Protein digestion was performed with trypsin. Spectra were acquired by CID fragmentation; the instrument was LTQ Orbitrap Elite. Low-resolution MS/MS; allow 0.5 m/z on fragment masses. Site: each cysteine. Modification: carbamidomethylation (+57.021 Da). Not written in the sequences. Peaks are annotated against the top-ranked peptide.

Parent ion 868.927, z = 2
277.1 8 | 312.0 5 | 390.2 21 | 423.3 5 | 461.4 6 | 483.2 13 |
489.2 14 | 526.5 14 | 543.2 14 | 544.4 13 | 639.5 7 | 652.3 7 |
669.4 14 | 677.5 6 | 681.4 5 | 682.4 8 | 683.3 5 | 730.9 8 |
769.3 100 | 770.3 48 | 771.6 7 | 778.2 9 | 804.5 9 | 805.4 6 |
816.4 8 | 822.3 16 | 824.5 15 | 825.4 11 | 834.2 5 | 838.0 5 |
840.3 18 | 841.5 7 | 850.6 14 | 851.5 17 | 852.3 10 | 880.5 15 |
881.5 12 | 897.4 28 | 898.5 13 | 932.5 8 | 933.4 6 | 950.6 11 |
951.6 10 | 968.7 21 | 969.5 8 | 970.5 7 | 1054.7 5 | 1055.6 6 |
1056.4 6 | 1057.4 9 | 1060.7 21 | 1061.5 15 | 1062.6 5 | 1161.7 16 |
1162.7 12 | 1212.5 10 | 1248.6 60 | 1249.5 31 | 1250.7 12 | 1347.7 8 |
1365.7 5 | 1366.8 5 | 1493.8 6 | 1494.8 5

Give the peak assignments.
y7 = 769.3, y11 = 1248.6, y7 isotope = 770.3, y11 isotope = 1249.5, y8 = 897.4, y9 = 1060.7, b3 = 390.2, b7 = 840.3, y10 = 1161.7, b7-H2O = 822.3, y8-NH3 = 880.5, y9 isotope = 1061.5, b4 = 489.2, y8 isotope = 898.5, y10 isotope = 1162.7, y13++ = 730.9, y12 = 1347.7, b2 = 277.1, b7 isotope = 841.5, b13 = 1493.8, b6 = 677.5, b13 isotope = 1494.8, b12 isotope = 1366.8, b12 = 1365.7

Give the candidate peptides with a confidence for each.
FELVSTYQPQGDQPK
Match confidence: 99%

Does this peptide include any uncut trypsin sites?
Missed sites: 0.

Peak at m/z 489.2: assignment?
m/z 489.2 corresponds to b4, i.e. the first 4 residues (FELV), charge 1+.

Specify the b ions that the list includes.
b2, b3, b4, b6, b7, b12 and b13.

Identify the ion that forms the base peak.
The peak at m/z 769.3 is assigned to y7, which represents the last 7 residues (PQGDQPK), charge 1+.